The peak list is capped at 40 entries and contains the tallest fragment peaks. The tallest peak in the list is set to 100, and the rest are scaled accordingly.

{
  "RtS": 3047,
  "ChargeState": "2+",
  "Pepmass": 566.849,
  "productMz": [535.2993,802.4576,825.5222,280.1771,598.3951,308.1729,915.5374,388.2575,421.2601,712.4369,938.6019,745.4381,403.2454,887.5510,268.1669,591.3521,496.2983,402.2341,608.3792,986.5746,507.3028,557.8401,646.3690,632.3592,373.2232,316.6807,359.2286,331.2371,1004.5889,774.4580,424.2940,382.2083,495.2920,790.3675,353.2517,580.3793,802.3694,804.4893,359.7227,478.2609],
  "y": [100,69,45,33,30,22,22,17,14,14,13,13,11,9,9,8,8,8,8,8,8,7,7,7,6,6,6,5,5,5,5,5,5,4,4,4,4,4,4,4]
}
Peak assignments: 268.17 -> internal PLG, 280.18 -> a2, 308.17 -> b2, 316.68 -> b5^2, 331.24 -> y3, 373.22 -> b6^2, 382.21 -> internal NPLG, 388.26 -> y4, 403.25 -> b3-18, 421.26 -> b3, 507.30 -> a4, 535.30 -> b4, 557.84 -> p-18^2, 598.40 -> y6, 632.36 -> b5, 712.44 -> y7, 745.44 -> b6, 802.46 -> b7, 825.52 -> y8, 887.55 -> a8, 915.54 -> b8, 938.60 -> y9, 986.57 -> b9
Peptide call: H[Carbamidomethyl]ILNPLGLAK
P(correct): 75%
Not ruled out: [Carbamidomethyl]-HILNPLGLAK (10%)
The fragments leave the site open.
Observed mass: 1131.683 Da

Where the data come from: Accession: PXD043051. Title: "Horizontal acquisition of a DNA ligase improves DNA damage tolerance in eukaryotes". Species of origin: Adineta vaga. Sample details: material: whole animal soluble protein extract. The peptides come from proteins digested with trypsin. Spectrometer: timsTOF Pro.